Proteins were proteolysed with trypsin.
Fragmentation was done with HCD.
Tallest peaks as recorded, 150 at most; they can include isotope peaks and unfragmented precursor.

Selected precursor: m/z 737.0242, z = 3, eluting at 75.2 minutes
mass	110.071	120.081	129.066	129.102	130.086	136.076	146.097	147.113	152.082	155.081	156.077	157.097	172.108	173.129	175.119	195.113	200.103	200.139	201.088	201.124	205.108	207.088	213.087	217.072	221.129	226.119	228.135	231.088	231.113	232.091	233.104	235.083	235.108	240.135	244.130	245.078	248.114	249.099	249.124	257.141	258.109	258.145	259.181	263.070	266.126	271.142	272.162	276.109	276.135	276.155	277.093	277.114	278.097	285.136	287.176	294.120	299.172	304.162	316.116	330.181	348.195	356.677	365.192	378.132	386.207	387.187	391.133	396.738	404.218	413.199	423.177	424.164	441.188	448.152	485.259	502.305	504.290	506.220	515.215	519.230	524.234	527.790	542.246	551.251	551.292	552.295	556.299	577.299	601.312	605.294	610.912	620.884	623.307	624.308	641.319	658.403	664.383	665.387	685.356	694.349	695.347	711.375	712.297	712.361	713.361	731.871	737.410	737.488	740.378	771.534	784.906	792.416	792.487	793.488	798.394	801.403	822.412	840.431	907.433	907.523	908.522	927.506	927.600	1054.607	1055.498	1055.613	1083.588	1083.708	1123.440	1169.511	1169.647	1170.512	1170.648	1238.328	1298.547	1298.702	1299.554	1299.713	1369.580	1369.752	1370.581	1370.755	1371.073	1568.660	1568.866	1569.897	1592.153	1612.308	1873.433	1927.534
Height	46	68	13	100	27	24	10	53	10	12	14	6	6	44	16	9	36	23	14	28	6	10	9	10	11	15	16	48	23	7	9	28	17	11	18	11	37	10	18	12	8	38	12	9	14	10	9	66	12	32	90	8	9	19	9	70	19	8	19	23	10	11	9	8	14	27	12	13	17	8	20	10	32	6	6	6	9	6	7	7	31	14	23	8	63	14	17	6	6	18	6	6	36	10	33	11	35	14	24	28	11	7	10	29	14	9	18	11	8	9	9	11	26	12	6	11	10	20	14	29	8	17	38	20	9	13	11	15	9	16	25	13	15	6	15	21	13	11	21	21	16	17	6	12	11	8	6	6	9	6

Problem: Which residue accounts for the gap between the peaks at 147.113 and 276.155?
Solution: Taking the difference yields 129.042, in agreement with glutamate (E), residue mass 129.043.

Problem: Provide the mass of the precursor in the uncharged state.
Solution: Taking the proton mass 1.00728 off the m/z and then multiplying by 3 gives 2208.051 Da.

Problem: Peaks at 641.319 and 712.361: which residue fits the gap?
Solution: Taking the difference yields 71.042, in agreement with alanine (A), residue mass 71.037.

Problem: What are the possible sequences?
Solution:
- (ac)-NHFTVAQAEDFDKLFQEK: 0.99

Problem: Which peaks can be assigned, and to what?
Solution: 147.11 y1; 276.16 y2; 404.22 y3; 551.29 y4; 664.38 y5; 396.74 y6++; 527.79 y8++; 294.12 b2; 441.19 b3; 542.25 b4; 641.32 b5; 712.36 b6; 356.68 b6++; 129.10 y1-H2O; 130.09 y1-NH3; 258.15 y2-H2O; 386.21 y3-H2O; 387.19 y3-NH3; 740.38 y12-H2O++; 276.11 b2-H2O; 277.09 b2-NH3; 423.18 b3-H2O; 424.16 b3-NH3; 524.23 b4-H2O; 623.31 b5-H2O; 694.35 b6-H2O; 822.41 b7-H2O; 129.07 a1; 266.13 a2; 413.20 a3; 271.14 int(AQA); 272.16 int(TVA); 299.17 int(VAQ); 316.12 int(AED); 348.20 int(FTV); 378.13 int(DFD); 485.26 int(HFTV); 110.07 immonium H; 120.08 immonium F; 278.10 b2-NH3 isotope; 552.30 y4 isotope; 624.31 b5-H2O isotope; 665.39 y5 isotope; 695.35 b6-H2O isotope; 713.36 b6 isotope

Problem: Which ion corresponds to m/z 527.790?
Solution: m/z 527.790 is assigned as y8++, that is, the last 8 residues (FDKLFQEK), charge 2+.